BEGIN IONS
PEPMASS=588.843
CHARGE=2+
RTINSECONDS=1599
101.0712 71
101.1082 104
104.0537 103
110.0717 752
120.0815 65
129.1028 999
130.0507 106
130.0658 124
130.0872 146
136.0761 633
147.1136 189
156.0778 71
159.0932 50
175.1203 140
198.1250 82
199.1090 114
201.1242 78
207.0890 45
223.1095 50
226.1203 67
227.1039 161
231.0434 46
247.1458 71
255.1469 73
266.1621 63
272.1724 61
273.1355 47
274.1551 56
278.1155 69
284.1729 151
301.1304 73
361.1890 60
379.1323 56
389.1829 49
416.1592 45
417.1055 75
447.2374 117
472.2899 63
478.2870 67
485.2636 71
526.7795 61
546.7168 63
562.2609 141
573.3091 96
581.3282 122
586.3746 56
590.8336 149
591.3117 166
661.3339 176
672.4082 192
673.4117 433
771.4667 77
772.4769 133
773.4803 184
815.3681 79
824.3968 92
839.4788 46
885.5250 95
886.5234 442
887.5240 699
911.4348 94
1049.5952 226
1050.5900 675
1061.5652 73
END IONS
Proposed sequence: KYNVSIISPR, probability 99%
Modified residues: none
Molecular formula: C53H89N15O15
Matched intensity: 15%
Bond coverage: 6 of 9
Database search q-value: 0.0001
Protein: Rotenone-insensitive NADH-ubiquinone oxidoreductase, mitochondrial (NDI1, P32340)
Neutral mass: 1175.671 Da
Fragment annotation: a1 at 101.1082; imm Y at 136.0761; y1 at 175.1203; y2-NH3 at 255.1469; y2 at 272.1724; b2-H2O at 274.1551; b3-NH3 at 389.1829; y4 at 472.2899; y6 at 672.4082; y7 at 771.4667; y8 at 885.5250

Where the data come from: This sample is of Saccharomyces cerevisiae origin. Experimental condition: material: mitochondria; genotype: fmp40 deletion; method: Orbitrap Exploris 480, DDA positive mode. Peptides were generated by digestion with trypsin. For these spectra the fragmentation method was HCD.